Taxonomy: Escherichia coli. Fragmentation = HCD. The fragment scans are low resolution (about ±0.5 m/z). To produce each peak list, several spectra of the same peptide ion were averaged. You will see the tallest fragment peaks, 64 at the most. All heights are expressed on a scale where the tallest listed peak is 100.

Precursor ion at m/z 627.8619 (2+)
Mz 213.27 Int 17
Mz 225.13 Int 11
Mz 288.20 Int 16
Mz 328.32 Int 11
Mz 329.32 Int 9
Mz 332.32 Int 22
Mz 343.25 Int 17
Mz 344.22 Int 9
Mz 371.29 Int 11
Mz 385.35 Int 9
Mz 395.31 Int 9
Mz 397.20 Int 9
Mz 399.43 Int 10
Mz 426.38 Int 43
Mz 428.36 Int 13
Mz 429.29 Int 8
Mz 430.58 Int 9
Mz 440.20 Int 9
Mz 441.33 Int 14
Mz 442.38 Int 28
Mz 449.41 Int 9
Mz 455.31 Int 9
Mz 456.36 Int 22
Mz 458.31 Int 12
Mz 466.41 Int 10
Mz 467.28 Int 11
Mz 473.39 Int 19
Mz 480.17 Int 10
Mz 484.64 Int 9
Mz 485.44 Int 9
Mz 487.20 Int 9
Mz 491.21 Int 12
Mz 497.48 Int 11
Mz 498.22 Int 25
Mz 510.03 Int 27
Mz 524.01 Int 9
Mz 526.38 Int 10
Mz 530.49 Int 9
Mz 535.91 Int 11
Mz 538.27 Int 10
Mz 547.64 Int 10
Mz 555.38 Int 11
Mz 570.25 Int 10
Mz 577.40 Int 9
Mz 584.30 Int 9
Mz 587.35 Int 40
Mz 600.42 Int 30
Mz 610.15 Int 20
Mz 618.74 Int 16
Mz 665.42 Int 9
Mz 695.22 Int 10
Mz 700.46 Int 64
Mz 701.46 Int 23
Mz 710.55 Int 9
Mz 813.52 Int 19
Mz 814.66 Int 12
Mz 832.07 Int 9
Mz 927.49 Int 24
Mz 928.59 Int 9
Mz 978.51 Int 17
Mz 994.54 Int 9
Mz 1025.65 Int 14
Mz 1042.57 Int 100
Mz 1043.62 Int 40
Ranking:
1) VLDNLLNNALR 0.99
Chemical formula: C54H95N17O17
Intensity explained: 43%
Source protein: Sensor protein RstB (rstB, P18392)
Location: 323-333
Taxon: Escherichia coli
Order not fixed by the main ion series: V1-L2, N8-A9, L10-R11
Ions assigned:
| m/z | ion |
|---|---|
| 1042.57 | y9 |
| 700.46 | y6 |
| 1043.62 | y9 isotope |
| 587.35 | y5 |
| 442.38 | b4 |
| 927.49 | y8 |
| 701.46 | y6 isotope |
| 813.52 | y7 |
| 473.39 | y4 |
| 213.27 | b2 |
| 288.20 | y2 |
| 814.66 | y7 isotope |
| 555.38 | b5 |
| 328.32 | b3 |
| 538.27 | b5-NH3 |
| 928.59 | y8 isotope |
| 455.31 | y4-H2O |